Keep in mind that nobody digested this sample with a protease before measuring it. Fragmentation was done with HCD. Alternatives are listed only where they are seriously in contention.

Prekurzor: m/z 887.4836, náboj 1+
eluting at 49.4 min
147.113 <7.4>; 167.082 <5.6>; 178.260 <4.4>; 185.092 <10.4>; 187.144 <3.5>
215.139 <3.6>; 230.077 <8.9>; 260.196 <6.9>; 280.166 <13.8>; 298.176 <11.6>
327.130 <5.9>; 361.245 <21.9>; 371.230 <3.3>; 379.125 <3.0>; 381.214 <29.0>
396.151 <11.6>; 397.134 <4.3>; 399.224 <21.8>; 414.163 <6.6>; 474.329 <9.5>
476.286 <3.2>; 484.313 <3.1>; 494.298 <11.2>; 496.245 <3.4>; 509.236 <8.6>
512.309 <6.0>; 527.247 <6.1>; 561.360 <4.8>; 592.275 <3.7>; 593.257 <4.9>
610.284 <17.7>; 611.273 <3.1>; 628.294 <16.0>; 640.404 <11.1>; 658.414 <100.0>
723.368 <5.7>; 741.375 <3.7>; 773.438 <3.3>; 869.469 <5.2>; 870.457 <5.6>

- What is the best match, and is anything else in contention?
  NDPSLTIK
How sure: very high, 99%

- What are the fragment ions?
  y1 at 147.113 | int PS-H2O at 167.082 | int PS at 185.092 | int LT-CO at 187.144 | int LT at 215.139 | b2 at 230.077 | y2 at 260.196 | int PSL-H2O at 280.166 | int PSL at 298.176 | b3 at 327.130 | y3 at 361.245 | b4-H2O at 396.151 | b4-NH3 at 397.134 | int PSLT at 399.224 | b4 at 414.163 | y4 at 474.329 | b5-H2O at 509.236 | int PSLTI at 512.309 | b5 at 527.247 | y5 at 561.360 | b6-H2O at 610.284 | b6-NH3 at 611.273 | b6 at 628.294 | y6-H2O at 640.404 | y6 at 658.414 | b7-H2O at 723.368 | b7 at 741.375 | y7 at 773.438 | p-H2O at 869.469 | p-NH3 at 870.457

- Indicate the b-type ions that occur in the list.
  b2, b3, b4, b5, b6 and b7.